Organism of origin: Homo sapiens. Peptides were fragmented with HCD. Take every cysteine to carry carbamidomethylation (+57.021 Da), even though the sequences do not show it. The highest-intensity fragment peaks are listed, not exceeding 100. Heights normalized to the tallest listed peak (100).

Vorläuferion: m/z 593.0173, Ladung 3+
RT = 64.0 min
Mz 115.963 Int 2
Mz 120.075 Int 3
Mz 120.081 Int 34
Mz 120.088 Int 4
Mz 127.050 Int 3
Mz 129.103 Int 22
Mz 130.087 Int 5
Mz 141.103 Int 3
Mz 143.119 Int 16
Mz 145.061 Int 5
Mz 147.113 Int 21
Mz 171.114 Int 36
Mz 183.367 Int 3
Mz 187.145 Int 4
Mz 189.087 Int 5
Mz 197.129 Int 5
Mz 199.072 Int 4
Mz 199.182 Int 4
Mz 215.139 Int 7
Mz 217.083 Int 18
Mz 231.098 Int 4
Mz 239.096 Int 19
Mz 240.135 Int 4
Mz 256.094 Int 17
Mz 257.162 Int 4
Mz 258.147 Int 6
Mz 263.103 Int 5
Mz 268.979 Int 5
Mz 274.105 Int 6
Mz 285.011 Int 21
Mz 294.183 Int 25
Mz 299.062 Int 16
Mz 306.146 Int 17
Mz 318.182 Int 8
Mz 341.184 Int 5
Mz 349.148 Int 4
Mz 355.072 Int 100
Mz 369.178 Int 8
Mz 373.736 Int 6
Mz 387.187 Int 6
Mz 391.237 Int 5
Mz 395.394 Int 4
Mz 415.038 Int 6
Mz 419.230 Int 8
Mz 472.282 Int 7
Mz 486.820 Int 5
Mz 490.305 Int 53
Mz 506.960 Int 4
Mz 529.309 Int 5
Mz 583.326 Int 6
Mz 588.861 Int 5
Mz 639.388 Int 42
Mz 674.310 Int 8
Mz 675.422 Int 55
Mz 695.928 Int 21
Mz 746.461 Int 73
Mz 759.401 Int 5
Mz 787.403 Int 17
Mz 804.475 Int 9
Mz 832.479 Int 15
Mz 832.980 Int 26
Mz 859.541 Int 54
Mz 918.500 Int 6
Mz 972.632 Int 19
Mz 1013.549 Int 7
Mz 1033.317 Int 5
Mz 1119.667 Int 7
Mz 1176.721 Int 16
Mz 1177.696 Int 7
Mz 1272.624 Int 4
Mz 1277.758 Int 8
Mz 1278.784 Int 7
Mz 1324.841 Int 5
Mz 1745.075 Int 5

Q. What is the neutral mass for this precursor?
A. It comes to 1776.030 Da, via (m/z − 1.00728) × 3.

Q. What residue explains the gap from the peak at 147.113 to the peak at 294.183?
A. The residue matching the gap of 147.070 is phenylalanine (F), residue mass 147.068.

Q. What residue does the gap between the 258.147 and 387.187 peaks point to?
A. The gap equals 129.040 and corresponds to glutamate (E), which has a residue mass of 129.043.

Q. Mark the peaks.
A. y1 at 147.113, y2 at 294.183, y3^2 at 197.129, y4 at 490.305, y6 at 675.422, y7 at 746.461, y7^2 at 373.736, y8 at 859.541, y9 at 972.632, y9^2 at 486.820, y11 at 1176.721, y11^2 at 588.861, y12 at 1277.758, y12^2 at 639.388, y13^2 at 695.928, y16^2 at 832.479, b2 at 171.114, b3 at 258.147, b4 at 387.187, b9 at 918.500, y1-18 at 129.103, y1-17 at 130.087, b3-18 at 240.135, b4-18 at 369.178, b8-18 at 787.403, a2 at 143.119, internal-GS-18 at 127.050, internal-GS at 145.061, internal-IT-28 at 187.145, internal-SE-28 at 189.087, internal-SE-18 at 199.072, internal-IT at 215.139, internal-SE at 217.083, internal-GSE-18 at 256.094, internal-AGK at 257.162, internal-GSE at 274.105, internal-TGF at 306.146, internal-GFL at 318.182, internal-ITGF at 419.230, immonium F at 120.081, y16^2 13C at 832.980

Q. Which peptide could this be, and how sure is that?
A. LGSEITGFLLAGKPVFK [99%]